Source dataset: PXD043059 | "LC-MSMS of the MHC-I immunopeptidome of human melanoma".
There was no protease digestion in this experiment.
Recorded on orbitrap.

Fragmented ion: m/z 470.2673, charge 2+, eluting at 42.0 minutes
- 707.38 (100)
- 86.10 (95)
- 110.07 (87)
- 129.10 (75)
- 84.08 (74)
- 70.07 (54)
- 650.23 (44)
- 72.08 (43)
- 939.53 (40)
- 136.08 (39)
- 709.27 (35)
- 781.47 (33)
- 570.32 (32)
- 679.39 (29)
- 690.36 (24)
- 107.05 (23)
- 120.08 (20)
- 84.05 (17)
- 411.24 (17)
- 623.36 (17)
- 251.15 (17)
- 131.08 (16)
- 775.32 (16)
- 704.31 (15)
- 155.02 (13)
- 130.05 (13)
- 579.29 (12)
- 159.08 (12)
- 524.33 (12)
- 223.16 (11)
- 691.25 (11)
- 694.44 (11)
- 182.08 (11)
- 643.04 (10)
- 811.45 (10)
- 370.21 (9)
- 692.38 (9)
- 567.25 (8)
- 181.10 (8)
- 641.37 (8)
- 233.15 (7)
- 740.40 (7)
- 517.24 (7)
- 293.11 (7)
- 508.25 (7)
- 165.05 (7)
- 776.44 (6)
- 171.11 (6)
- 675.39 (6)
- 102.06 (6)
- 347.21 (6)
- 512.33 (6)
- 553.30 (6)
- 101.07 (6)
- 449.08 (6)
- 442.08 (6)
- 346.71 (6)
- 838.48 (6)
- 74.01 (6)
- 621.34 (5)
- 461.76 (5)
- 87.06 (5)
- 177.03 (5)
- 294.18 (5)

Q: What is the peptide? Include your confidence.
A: KAADLAHIT (95%)

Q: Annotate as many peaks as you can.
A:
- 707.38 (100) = b7
- 86.10 (95) = Imm-L/I
- 110.07 (87) = Imm-H
- 129.10 (75) = ?
- 84.08 (74) = Imm-K-NH3
- 70.07 (54) = ?
- 650.23 (44) = ?
- 72.08 (43) = ?
- 939.53 (40) = precursor
- 136.08 (39) = ?
- 709.27 (35) = ?
- 781.47 (33) = ?
- 570.32 (32) = b6
- 679.39 (29) = a7
- 690.36 (24) = b7-NH3
- 107.05 (23) = ?
- 120.08 (20) = ?
- 84.05 (17) = ?
- 411.24 (17) = ?
- 623.36 (17) = ?
- 251.15 (17) = ?
- 131.08 (16) = ?
- 775.32 (16) = ?
- 704.31 (15) = ?
- 155.02 (13) = ?
- 130.05 (13) = ?
- 579.29 (12) = ?
- 159.08 (12) = ?
- 524.33 (12) = ?
- 223.16 (11) = ?
- 691.25 (11) = ?
- 694.44 (11) = ?
- 182.08 (11) = ?
- 643.04 (10) = ?
- 811.45 (10) = ?
- 370.21 (9) = y3
- 692.38 (9) = ?
- 567.25 (8) = ?
- 181.10 (8) = ?
- 641.37 (8) = ?
- 233.15 (7) = y2
- 740.40 (7) = ?
- 517.24 (7) = ?
- 293.11 (7) = ?
- 508.25 (7) = ?
- 165.05 (7) = ?
- 776.44 (6) = ?
- 171.11 (6) = ?
- 675.39 (6) = ?
- 102.06 (6) = y1-H2O
- 347.21 (6) = ?
- 512.33 (6) = ?
- 553.30 (6) = b6-NH3
- 101.07 (6) = ?
- 449.08 (6) = ?
- 442.08 (6) = ?
- 346.71 (6) = ?
- 838.48 (6) = ?
- 74.01 (6) = ?
- 621.34 (5) = ?
- 461.76 (5) = precursor-NH3(2+)
- 87.06 (5) = ?
- 177.03 (5) = ?
- 294.18 (5) = ?

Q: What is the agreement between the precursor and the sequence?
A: The mass error is +1.6 ppm, as the calculated m/z is 470.2665.

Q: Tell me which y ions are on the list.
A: y2 and y3.